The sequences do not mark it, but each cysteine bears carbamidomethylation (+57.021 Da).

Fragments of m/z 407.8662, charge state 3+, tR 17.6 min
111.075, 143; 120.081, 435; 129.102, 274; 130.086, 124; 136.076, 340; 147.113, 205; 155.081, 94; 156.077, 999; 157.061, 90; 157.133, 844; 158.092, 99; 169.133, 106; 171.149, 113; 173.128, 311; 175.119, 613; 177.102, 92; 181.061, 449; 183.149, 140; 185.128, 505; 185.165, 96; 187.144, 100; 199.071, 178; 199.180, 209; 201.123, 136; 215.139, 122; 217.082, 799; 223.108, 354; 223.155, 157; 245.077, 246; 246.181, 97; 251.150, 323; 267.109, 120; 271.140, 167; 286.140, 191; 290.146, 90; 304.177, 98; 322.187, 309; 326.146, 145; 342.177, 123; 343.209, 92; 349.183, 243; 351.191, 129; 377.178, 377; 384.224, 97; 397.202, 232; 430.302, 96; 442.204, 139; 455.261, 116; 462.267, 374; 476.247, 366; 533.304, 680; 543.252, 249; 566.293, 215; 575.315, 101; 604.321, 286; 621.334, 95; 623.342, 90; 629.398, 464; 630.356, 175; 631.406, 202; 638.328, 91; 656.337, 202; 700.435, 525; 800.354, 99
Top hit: DEALHLTGTQH
Match confidence: almost certain, 99%
Next best: none
Molecular formula: C51H80N16O19; Calculated mass: 1220.5786 Da; Bond coverage: 6 of 10; Precursor neutral mass: 1220.577 Da; Residues the ladder does not order: D1-E2, A3-L4, G8-Q10
Fragment matches:
- y(1), 156.077
- a(2), 217.082
- b(2), 245.077
- y(2)-NH3, 267.109
- y(7)++, 397.202
- y(4), 442.204
- y(5), 543.252
- y(6)-H2O, 638.328
- y(6), 656.337

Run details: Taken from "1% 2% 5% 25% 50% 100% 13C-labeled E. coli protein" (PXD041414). Taxonomy: Escherichia coli. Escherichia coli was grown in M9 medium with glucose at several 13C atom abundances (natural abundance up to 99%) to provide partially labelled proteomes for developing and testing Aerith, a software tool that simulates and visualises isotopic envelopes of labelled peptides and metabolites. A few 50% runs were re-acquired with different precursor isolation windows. E. coli grown in M9 with 12C/13C glucose mixes; TCA-acetone protein extraction, FASP trypsin digestion; UltiMate 3000 nanoLC with Orbitrap Fusion Tribrid, data-dependent acquisition. Digestion: trypsin. Acquired on Orbitrap Fusion with HCD.